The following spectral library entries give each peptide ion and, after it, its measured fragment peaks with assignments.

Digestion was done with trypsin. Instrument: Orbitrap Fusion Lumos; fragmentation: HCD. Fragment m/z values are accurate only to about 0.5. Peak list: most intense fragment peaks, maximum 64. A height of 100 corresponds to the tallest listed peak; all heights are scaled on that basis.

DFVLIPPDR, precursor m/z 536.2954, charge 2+
mz=157.11 | I=2 | assignment=y1-H2O
mz=175.10 | I=11 | assignment=y1
mz=185.20 | I=2
mz=199.07 | I=2
mz=213.11 | I=5
mz=233.24 | I=4
mz=235.13 | I=31 | assignment=a2
mz=236.12 | I=4
mz=237.09 | I=2
mz=240.10 | I=2
mz=242.78 | I=5 | assignment=y4++
mz=258.13 | I=6
mz=261.19 | I=4
mz=262.40 | I=3
mz=263.09 | I=44 | assignment=b2
mz=264.09 | I=6
mz=276.22 | I=7
mz=281.08 | I=4
mz=290.20 | I=2 | assignment=y2
mz=298.42 | I=2
mz=299.10 | I=6
mz=300.07 | I=4
mz=317.19 | I=3
mz=326.33 | I=2
mz=342.25 | I=2
mz=361.54 | I=4
mz=362.18 | I=48 | assignment=b3
mz=363.13 | I=8 | assignment=b3 M+1
mz=371.17 | I=2
mz=376.20 | I=2
mz=387.25 | I=3 | assignment=y3
mz=388.25 | I=2
mz=389.24 | I=2
mz=390.28 | I=3
mz=415.04 | I=5
mz=423.23 | I=2
mz=424.30 | I=4
mz=430.32 | I=2
mz=441.29 | I=2
mz=442.31 | I=3
mz=447.31 | I=3 | assignment=a4
mz=465.29 | I=2
mz=466.36 | I=6 | assignment=y4-H2O
mz=467.29 | I=6
mz=472.31 | I=2
mz=475.27 | I=18 | assignment=b4
mz=476.18 | I=6 | assignment=b4 M+1
mz=478.56 | I=2
mz=479.29 | I=2
mz=484.27 | I=100 | assignment=y4
mz=485.26 | I=20 | assignment=y4 M+1
mz=486.19 | I=2
mz=503.14 | I=2
mz=518.23 | I=4
mz=519.21 | I=2
mz=577.42 | I=2
mz=597.39 | I=38 | assignment=y5
mz=598.38 | I=12 | assignment=y5 M+1
mz=710.47 | I=57 | assignment=y6
mz=711.44 | I=21 | assignment=y6 M+1
mz=712.33 | I=2
mz=809.56 | I=17 | assignment=y7
mz=810.49 | I=9 | assignment=y7 M+1
mz=888.54 | I=3
Confidence: 0.99

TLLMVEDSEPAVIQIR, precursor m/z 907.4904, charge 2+
mz=157.12 | I=15 | assignment=y1-H2O
mz=187.14 | I=18 | assignment=a2
mz=203.09 | I=18
mz=215.05 | I=47 | assignment=b2
mz=219.14 | I=17
mz=247.11 | I=16
mz=284.58 | I=16
mz=314.13 | I=28
mz=326.27 | I=21
mz=328.21 | I=45 | assignment=b3
mz=344.34 | I=17
mz=359.12 | I=19
mz=360.17 | I=20
mz=373.24 | I=18
mz=374.11 | I=17
mz=381.29 | I=18
mz=416.16 | I=25 | assignment=y3
mz=417.40 | I=16
mz=419.24 | I=23
mz=427.23 | I=23
mz=432.30 | I=18
mz=459.23 | I=20 | assignment=b4
mz=480.03 | I=23
mz=518.20 | I=18
mz=528.22 | I=17
mz=566.31 | I=17
mz=603.03 | I=24
mz=628.35 | I=27 | assignment=y5
mz=631.41 | I=26
mz=651.38 | I=24
mz=732.28 | I=26
mz=754.50 | I=18
mz=756.34 | I=18
mz=773.25 | I=19
mz=779.32 | I=21
mz=790.31 | I=21
mz=792.25 | I=21
mz=796.59 | I=90 | assignment=y7
mz=797.46 | I=40 | assignment=y7 M+1
mz=841.35 | I=17
mz=845.18 | I=16
mz=875.45 | I=23
mz=877.30 | I=19
mz=889.47 | I=30 | assignment=b8
mz=890.56 | I=18 | assignment=b8 M+1
mz=899.00 | I=19
mz=925.56 | I=30 | assignment=y8
mz=988.38 | I=16
mz=1010.47 | I=17
mz=1012.62 | I=68 | assignment=y9
mz=1020.69 | I=19
mz=1025.19 | I=16
mz=1031.53 | I=23
mz=1037.44 | I=19
mz=1082.57 | I=21
mz=1092.50 | I=30
mz=1127.71 | I=40 | assignment=y10
mz=1149.69 | I=19
mz=1256.60 | I=100 | assignment=y11
mz=1257.64 | I=46 | assignment=y11 M+1
mz=1355.71 | I=38 | assignment=y12
mz=1356.66 | I=25 | assignment=y12 M+1
mz=1486.80 | I=45 | assignment=y13
mz=1487.77 | I=28 | assignment=y13 M+1
Confidence: 0.99

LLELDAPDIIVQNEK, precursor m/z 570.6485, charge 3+
mz=185.07 | I=18
mz=187.09 | I=15
mz=199.23 | I=32 | assignment=a2
mz=213.17 | I=20
mz=227.21 | I=27 | assignment=b2
mz=234.15 | I=14
mz=243.09 | I=14
mz=258.23 | I=16 | assignment=y2-H2O
mz=326.21 | I=14
mz=328.20 | I=12 | assignment=a3 or b6++
mz=340.19 | I=11
mz=342.20 | I=11
mz=345.18 | I=13
mz=351.38 | I=11
mz=355.14 | I=10
mz=356.24 | I=21 | assignment=b3
mz=357.20 | I=11
mz=359.30 | I=13
mz=369.23 | I=27
mz=370.18 | I=10
mz=373.15 | I=16
mz=390.26 | I=18 | assignment=y3
mz=411.23 | I=10
mz=439.27 | I=12
mz=440.32 | I=13
mz=469.27 | I=11 | assignment=b4
mz=471.25 | I=14
mz=472.26 | I=14
mz=482.34 | I=12
mz=500.23 | I=16
mz=501.28 | I=25 | assignment=y4-NH3
mz=504.24 | I=10
mz=518.34 | I=70 | assignment=y4
mz=519.32 | I=21 | assignment=y4 M+1
mz=527.42 | I=20
mz=528.30 | I=15
mz=528.96 | I=11
mz=542.35 | I=26
mz=552.37 | I=17
mz=553.30 | I=21
mz=554.35 | I=10
mz=584.39 | I=15 | assignment=b5
mz=589.39 | I=62
mz=590.34 | I=20
mz=617.39 | I=100 | assignment=y5
mz=618.32 | I=27 | assignment=y5 M+1
mz=655.41 | I=27 | assignment=b6
mz=656.42 | I=15 | assignment=b6 M+1
mz=698.47 | I=12
mz=702.46 | I=57
mz=703.46 | I=21
mz=730.46 | I=61 | assignment=y6
mz=731.41 | I=25 | assignment=y6 M+1
mz=827.47 | I=15
mz=843.61 | I=12 | assignment=y7
mz=848.47 | I=12
mz=867.48 | I=27 | assignment=b8
mz=876.41 | I=10
mz=956.50 | I=14
mz=958.53 | I=11 | assignment=y8
mz=959.60 | I=13
mz=980.52 | I=12 | assignment=b9
mz=1055.61 | I=15 | assignment=y9
mz=1056.53 | I=13 | assignment=y9 M+1
Confidence: 0.99

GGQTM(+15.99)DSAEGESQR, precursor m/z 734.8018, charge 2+
mz=175.11 | I=19 | assignment=y1
mz=244.19 | I=38
mz=292.07 | I=11
mz=344.23 | I=9 | assignment=b4
mz=355.23 | I=19
mz=363.20 | I=36
mz=364.08 | I=9
mz=373.19 | I=10 | assignment=y3-NH3
mz=383.24 | I=29
mz=390.22 | I=24 | assignment=y3
mz=474.20 | I=33 | assignment=b5-NH3
mz=492.25 | I=100
mz=519.36 | I=11 | assignment=y4
mz=563.35 | I=9 | assignment=y10++
mz=576.33 | I=48 | assignment=y5
mz=577.40 | I=18 | assignment=y5 M+1
mz=582.11 | I=16
mz=585.28 | I=36
mz=587.37 | I=10
mz=589.50 | I=31
mz=607.34 | I=11
mz=608.14 | I=11
mz=613.89 | I=24 | assignment=y11++
mz=636.89 | I=11
mz=660.53 | I=10
mz=669.18 | I=18
mz=669.97 | I=13
mz=671.13 | I=26
mz=686.21 | I=11
mz=693.63 | I=11
mz=694.38 | I=15
mz=699.28 | I=9
mz=702.53 | I=11
mz=703.47 | I=15
mz=705.38 | I=35 | assignment=y6
mz=706.34 | I=14
mz=717.45 | I=46
mz=718.39 | I=16
mz=720.38 | I=47
mz=721.23 | I=12
mz=725.69 | I=11
mz=726.49 | I=29
mz=776.41 | I=34 | assignment=y7
mz=777.36 | I=17 | assignment=y7 M+1
mz=863.49 | I=40 | assignment=y8
mz=864.41 | I=18 | assignment=y8 M+1
mz=880.43 | I=14
mz=978.46 | I=56 | assignment=y9
mz=979.47 | I=36 | assignment=y9 M+1
mz=980.44 | I=10
mz=1036.53 | I=18
mz=1037.51 | I=10
mz=1061.46 | I=20 | assignment=b11-H2O
mz=1062.59 | I=9 | assignment=b11-H2O M+1
mz=1107.54 | I=20
mz=1108.56 | I=11
mz=1125.52 | I=22 | assignment=y10
mz=1126.46 | I=11 | assignment=y10 M+1
mz=1162.53 | I=19
mz=1163.55 | I=13
mz=1178.56 | I=16
mz=1179.47 | I=10
mz=1226.49 | I=15 | assignment=y11
mz=1227.44 | I=11 | assignment=y11 M+1
Confidence: 0.99